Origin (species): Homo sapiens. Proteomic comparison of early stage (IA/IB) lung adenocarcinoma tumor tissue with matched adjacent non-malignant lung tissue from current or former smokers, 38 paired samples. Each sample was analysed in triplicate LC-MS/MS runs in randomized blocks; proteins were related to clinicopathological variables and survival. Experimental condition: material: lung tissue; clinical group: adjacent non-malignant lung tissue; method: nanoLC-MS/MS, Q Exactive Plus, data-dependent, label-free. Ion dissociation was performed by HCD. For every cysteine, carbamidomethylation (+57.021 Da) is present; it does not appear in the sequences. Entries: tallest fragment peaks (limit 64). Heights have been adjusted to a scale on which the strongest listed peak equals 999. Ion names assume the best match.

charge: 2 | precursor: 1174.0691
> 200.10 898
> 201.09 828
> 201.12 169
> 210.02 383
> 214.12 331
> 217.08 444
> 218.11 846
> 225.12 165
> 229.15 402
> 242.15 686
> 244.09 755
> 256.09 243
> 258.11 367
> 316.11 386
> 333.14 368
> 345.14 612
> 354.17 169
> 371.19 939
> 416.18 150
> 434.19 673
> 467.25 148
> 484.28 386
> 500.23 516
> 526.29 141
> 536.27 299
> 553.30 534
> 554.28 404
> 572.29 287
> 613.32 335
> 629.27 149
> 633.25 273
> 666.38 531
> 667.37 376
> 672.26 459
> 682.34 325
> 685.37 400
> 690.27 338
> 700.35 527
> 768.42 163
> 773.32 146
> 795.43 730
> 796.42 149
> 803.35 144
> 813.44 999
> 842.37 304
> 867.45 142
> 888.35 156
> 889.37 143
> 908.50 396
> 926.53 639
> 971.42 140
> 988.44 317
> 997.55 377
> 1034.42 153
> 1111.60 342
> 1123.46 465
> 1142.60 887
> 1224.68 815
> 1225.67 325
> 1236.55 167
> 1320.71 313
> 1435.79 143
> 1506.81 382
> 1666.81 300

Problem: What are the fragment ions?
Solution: y2-H2O at 200.10; y2-NH3 at 201.09; int. SL at 201.12; int. ES at 217.08; y2 at 218.11; b2-NH3 at 225.12; b2 at 242.15; int. DQ at 244.09; int. QE at 258.11; y3-NH3 at 316.11; y3 at 333.14; int. TDQ at 345.14; b3-NH3 at 354.17; b3 at 371.19; y4-H2O at 416.18; y4 at 434.19; b4-NH3 at 467.25; b4 at 484.28; int. QELE at 500.23; b5 at 613.32; b6-H2O at 682.34; b6 at 700.35; b7-H2O at 795.43; b7-NH3 at 796.42; b7 at 813.44; b8-H2O at 908.50; b8 at 926.53; b9 at 997.55; b10 at 1111.60; y11 at 1123.46; b11 at 1224.68; y12 at 1236.55; b16-NH3 at 1666.81

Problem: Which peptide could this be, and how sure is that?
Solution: LQELESLIANLGTGDEMVTDQA
Chance of being right: 0.99
Other contenders: nothing close

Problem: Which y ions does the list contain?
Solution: y2, y3, y4, y11 and y12.